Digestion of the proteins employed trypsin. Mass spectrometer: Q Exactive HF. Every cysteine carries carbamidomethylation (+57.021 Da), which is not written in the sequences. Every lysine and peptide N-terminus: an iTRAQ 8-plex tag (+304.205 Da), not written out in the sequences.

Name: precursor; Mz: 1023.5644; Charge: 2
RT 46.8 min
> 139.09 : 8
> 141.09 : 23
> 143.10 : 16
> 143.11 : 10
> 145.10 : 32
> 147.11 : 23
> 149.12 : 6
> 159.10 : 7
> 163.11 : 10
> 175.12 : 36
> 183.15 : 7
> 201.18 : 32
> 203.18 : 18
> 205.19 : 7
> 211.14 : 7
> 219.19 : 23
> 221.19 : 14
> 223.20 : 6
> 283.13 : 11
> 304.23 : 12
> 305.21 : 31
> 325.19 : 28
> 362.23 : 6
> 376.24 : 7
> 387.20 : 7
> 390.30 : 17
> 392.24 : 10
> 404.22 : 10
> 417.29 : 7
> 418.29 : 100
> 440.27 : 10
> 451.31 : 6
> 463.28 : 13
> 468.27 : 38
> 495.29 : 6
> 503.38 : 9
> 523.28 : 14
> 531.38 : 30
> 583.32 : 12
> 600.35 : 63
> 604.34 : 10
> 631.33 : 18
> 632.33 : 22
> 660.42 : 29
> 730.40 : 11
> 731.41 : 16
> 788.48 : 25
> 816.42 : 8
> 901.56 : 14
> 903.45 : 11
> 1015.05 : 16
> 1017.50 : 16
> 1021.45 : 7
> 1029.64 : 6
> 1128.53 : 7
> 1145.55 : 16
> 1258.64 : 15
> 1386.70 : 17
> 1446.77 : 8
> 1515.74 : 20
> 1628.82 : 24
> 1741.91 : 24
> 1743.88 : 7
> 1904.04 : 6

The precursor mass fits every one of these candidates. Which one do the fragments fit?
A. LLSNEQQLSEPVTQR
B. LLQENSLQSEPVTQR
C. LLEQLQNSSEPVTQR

The answer is LLEQLQNSSEPVTQR, option C. Count of matched b and y ions: 9 for A, 11 for B and 17 for C.

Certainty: 99%
Peak labels:
175.12 → y1
387.20 → y3-NH3
390.30 → a1
404.22 → y3
418.29 → b1
503.38 → a2
531.38 → b2
583.32 → y5-NH3
600.35 → y5
660.42 → b3
788.48 → b4
816.42 → y7
901.56 → b5
903.45 → y8
1015.05 → prec-NH3²⁺
1017.50 → y9
1128.53 → y10-NH3
1145.55 → y10
1258.64 → y11
1386.70 → y12
1446.77 → b10
1515.74 → y13
1628.82 → y14